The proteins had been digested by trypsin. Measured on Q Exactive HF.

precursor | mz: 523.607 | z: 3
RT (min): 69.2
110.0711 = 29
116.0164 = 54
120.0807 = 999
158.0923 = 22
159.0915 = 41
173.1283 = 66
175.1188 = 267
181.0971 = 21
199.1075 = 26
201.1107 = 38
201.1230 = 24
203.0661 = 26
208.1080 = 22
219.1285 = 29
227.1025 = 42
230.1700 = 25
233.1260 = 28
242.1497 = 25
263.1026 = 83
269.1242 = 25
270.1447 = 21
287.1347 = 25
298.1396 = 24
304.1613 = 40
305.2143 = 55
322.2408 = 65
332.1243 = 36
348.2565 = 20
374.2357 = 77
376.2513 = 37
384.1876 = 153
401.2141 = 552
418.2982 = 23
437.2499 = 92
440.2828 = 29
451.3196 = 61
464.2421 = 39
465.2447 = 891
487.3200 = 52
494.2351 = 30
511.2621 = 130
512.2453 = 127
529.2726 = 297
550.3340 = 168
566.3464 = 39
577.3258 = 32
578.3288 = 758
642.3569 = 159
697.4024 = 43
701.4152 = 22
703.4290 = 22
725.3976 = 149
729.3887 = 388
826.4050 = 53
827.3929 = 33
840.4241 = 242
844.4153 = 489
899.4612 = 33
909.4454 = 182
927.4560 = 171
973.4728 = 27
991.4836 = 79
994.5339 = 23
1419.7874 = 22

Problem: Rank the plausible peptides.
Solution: [TMTpro]-C[Carbamidomethyl]LFDSLQPER 0.99

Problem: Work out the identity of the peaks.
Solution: 120.0807 -> immonium F | 158.0923 -> y1-NH3 | 173.1283 -> SL-CO internal | 175.1188 -> y1 | 199.1075 -> PE-CO internal | 201.1107 -> y3^2 | 201.1230 -> SL internal | 203.0661 -> DS internal | 227.1025 -> PE internal | 242.1497 -> LQ internal | 263.1026 -> FD internal | 287.1347 -> y2-NH3 | 304.1613 -> y2 | 305.2143 -> whole tag | 384.1876 -> y3-NH3 | 401.2141 -> y3 | 437.2499 -> a1 | 465.2447 -> b1 | 511.2621 -> y4-H2O | 512.2453 -> y4-NH3 | 529.2726 -> y4 | 550.3340 -> a2 | 578.3288 -> b2 | 642.3569 -> y5 | 697.4024 -> a3 | 725.3976 -> b3 | 729.3887 -> y6 | 826.4050 -> y7-H2O | 827.3929 -> y7-NH3 | 840.4241 -> b4 | 844.4153 -> y7 | 899.4612 -> a5 | 909.4454 -> b5-H2O | 927.4560 -> b5 | 973.4728 -> y8-H2O | 991.4836 -> y8

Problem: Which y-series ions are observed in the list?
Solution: y1, y2, y3, y4, y5, y6, y7 and y8.

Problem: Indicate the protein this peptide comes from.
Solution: Protein Shroom2 (Shroom2, Q7TP36), residues 1412 to 1421.